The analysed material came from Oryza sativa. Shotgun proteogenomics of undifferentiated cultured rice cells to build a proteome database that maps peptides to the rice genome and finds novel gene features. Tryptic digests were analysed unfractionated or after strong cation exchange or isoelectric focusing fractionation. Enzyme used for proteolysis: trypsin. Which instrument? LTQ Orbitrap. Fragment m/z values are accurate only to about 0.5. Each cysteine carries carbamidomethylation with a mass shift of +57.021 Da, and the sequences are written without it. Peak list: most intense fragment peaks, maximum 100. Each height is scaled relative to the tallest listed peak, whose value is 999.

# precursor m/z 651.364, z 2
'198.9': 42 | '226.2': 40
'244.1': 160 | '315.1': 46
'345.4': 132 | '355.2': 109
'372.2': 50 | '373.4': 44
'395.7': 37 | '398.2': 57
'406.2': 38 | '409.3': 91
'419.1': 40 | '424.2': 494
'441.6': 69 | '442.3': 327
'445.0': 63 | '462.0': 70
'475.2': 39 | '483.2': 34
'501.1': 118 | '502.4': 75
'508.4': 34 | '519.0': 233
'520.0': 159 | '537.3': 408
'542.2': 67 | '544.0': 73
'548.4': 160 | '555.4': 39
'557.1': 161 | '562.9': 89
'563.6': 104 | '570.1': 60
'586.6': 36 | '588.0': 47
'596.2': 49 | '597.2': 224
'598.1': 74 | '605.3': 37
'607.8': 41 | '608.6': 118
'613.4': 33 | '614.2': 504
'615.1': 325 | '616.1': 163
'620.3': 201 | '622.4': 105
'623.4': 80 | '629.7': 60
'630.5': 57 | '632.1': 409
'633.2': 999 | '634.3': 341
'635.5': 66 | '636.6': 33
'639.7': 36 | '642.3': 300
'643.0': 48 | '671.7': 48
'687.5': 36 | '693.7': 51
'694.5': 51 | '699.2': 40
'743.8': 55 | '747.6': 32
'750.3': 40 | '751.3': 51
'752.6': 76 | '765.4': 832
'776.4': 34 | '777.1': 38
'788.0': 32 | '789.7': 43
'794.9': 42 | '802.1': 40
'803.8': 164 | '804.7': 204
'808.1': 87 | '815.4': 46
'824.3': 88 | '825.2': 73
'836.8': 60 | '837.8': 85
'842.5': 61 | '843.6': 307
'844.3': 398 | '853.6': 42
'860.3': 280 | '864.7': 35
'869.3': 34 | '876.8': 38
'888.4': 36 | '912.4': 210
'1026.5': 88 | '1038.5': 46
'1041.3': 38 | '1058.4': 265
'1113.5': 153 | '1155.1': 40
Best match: STSNFIPLPTPK
Match probability: 99%
Backbone bonds with an ion: 7 of 11
Source protein: Expressed protein (LOC_Os11g34190, Q2R2Z3)
Protein positions: 411-422
Protein's organism: Oryza sativa
Neutral mass: 1300.713 Da
Order taken from the database: S1-T2, I6-P7, P9-T10, P11-K12
Ion assignments: y2 244.1 | y4 442.3 | y5 555.4 | y7 765.4 | y8 912.4 | y9 1026.5 | y10 1113.5 | y10++ 557.1 | b5 537.3 | b8 860.3 | b10 1058.4 | y10-H2O++ 548.4 | b4-H2O 372.2 | b5-H2O 519.0 | b6-NH3 633.2 | b8-H2O 842.5 | b10-NH3 1041.3 | prec-H2O++ 642.3 | b6-NH3 isotope 634.3